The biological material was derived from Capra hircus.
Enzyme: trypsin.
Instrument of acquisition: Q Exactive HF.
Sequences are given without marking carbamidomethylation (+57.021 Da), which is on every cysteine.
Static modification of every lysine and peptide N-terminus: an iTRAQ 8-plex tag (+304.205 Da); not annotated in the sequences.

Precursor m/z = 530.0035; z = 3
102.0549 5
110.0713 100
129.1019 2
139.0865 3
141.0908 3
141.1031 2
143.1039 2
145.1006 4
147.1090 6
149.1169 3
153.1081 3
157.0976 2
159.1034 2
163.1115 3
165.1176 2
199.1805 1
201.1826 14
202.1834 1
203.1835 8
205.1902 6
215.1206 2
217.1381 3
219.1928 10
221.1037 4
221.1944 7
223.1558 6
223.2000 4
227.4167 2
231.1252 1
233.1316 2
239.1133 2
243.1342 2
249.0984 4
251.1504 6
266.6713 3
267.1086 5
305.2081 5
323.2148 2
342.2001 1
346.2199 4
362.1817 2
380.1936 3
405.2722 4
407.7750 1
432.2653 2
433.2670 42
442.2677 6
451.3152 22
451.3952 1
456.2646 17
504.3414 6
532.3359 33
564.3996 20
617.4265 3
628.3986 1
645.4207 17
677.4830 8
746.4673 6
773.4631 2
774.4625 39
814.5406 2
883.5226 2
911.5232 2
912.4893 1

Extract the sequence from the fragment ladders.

The precursor sits at m/z 530.0035 with charge 3+, so the neutral mass is 1586.989 Da.

y ladder, starting at 19.018 for water plus a proton, read from the C-terminus:
y1 451.3152: +432.2974 = K(+304.21)
y2 564.3996: +113.0844 = L/I
y3 677.4830: +113.0834 = L/I
y4 814.5406: +137.0576 = H
From the end of the y ladder to the whole peptide (MH+): 773.46 = residues left unassigned

The b ladder begins at 1.007 (a proton) and is read from the N-terminus:
b1 433.2670: +432.2597 = Q with the terminal +304.21
b2 532.3359: +99.0689 = V
b3 645.4207: +113.0848 = L/I
b4 774.4625: +129.0418 = E
b5 911.5232: +137.0607 = H
Subtracting water and the last b ion from MH+: 658.46 = residues left unassigned

The match is the peptide QVLEHLLK. Its calculated mass is 1586.997 Da. The mass differences alone cannot distinguish L from I.

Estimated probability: 0.99
Assignments: E immonium at 102.0549 | H immonium at 110.0713 | int HL-CO at 223.1558 | int EH-CO at 239.1133 | int LE at 243.1342 | int EH-H2O at 249.0984 | int HL at 251.1504 | int EH at 267.1086 | int VLE at 342.2001 | int LEH-H2O at 362.1817 | int LEH at 380.1936 | a1+ at 405.2722 | y4++ at 407.7750 | b1+ at 433.2670 | y1+ at 451.3152 | b5++ at 456.2646 | a2+ at 504.3414 | b2+ at 532.3359 | y2+ at 564.3996 | a3+ at 617.4265 | b3-NH3+ at 628.3986 | b3+ at 645.4207 | y3+ at 677.4830 | a4+ at 746.4673 | b4+ at 774.4625 | y4+ at 814.5406 | a5+ at 883.5226 | b5+ at 911.5232